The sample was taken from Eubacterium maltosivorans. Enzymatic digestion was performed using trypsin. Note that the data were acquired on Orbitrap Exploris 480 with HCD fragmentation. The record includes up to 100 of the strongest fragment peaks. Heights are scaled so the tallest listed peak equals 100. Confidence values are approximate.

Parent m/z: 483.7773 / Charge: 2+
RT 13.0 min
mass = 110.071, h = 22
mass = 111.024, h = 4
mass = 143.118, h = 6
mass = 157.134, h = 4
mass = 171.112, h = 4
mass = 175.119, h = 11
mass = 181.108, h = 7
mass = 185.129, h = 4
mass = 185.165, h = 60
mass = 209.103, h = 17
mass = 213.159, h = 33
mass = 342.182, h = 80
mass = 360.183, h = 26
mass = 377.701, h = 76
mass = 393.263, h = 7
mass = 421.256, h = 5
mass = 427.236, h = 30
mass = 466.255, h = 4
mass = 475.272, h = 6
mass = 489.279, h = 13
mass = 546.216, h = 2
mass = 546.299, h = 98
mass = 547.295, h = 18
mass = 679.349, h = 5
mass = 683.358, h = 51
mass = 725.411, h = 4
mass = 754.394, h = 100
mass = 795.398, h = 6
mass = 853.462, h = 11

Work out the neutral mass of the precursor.
965.540 Da, i.e. (m/z − 1.00728) × 2.

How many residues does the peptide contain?
Residues: 9.

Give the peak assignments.
ion	m/z
y1	175.119
y4	489.279
y5	546.299
y6	683.358
y6++	342.182
y7	754.394
y7++	377.701
y8	853.462
y8++	427.236
b2	213.159
b4	421.256
b7	679.349
a2	185.165
a4	393.263
VA-CO internal	143.118
VA internal	171.112
AH-CO internal	181.108
AH internal	209.103
H immonium	110.071

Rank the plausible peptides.
LVAHGNSIR [almost certain]